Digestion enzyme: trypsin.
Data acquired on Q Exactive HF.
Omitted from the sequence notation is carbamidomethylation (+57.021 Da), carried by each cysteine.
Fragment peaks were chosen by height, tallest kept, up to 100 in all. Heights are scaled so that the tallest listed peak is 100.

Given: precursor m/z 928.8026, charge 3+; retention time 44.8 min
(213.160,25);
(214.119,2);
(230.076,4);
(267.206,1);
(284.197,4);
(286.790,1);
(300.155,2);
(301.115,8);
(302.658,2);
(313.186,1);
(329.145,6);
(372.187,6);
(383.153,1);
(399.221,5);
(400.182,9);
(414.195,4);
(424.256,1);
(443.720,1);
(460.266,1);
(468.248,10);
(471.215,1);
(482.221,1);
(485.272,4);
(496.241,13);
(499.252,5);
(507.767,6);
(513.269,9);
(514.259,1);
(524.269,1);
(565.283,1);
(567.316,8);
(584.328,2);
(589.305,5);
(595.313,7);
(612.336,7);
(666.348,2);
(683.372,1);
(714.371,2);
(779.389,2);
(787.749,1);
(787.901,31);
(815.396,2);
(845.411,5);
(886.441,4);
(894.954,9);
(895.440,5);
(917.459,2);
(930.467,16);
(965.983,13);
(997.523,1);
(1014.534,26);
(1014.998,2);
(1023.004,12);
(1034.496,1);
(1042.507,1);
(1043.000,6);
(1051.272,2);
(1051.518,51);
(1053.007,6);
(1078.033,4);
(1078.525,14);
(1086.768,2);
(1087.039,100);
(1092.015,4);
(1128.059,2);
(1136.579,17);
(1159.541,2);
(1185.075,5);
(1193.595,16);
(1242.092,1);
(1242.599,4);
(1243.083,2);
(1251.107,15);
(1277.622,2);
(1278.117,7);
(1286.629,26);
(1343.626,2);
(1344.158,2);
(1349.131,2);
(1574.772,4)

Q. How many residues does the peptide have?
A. 26 residues in total.

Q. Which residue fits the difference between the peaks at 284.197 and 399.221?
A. The interval measures 115.024 and matches aspartate (D), residue mass 115.027.

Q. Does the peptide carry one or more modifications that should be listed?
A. No reportable modification.

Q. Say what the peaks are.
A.
460.266 y3 +RER
589.305 y4 +E
815.396 y6 +PE
886.441 y7 +A
443.720 y7(2+)
1014.534 y8 +K
507.767 y8(2+)
565.283 y9(2+) +D
714.371 y12(2+) +ANI
1574.772 y13 +F
787.901 y13(2+)
845.411 y14(2+) +D
894.954 y15(2+) +V
930.467 y16(2+) +A
965.983 y17(2+) +A
1023.004 y18(2+) +N
1051.518 y19(2+) +G
1087.039 y20(2+) +A
1136.579 y21(2+) +V
1193.595 y22(2+) +N
1251.107 y23(2+) +D
1286.629 y24(2+) +A
213.160 b2 +VL
284.197 b3 +A
399.221 b4 +D
513.269 b5 +N
612.336 b6 +V
683.372 b7 +A
997.523 y8-17
499.252 y8-17(2+)
779.389 y13-17(2+)
1042.507 y19-18(2+)
1043.000 y19-17(2+)
1078.033 y20-18(2+)
1078.525 y20-17(2+)
1128.059 y21-17(2+)
1185.075 y22-17(2+)
1242.092 y23-18(2+)
1242.599 y23-17(2+)
1277.622 y24-18(2+)
1278.117 y24-17(2+)
496.241 b5-17
595.313 b6-17
666.348 b7-17
485.272 a5
214.119 NV internal
230.076 DN internal
300.155 LAD internal
301.115 ADN internal
329.145 DNV internal
400.182 ADNV internal

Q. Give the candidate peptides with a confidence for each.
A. VLADNVAGNAAVDFANIDKAPEERER
Match probability: 99%
Other contenders: none in contention

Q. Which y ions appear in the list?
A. y3, y4, y6, y7, y8, y9, y12, y13, y14, y15, y16, y17, y18, y19, y20, y21, y22, y23 and y24.

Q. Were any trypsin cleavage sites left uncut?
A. Uncut after K19 and R24; total 2.

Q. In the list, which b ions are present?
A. b2, b3, b4, b5, b6 and b7.

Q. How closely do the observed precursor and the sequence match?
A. The calculated m/z equals 928.8019; accordingly, the error equals +0.8 ppm.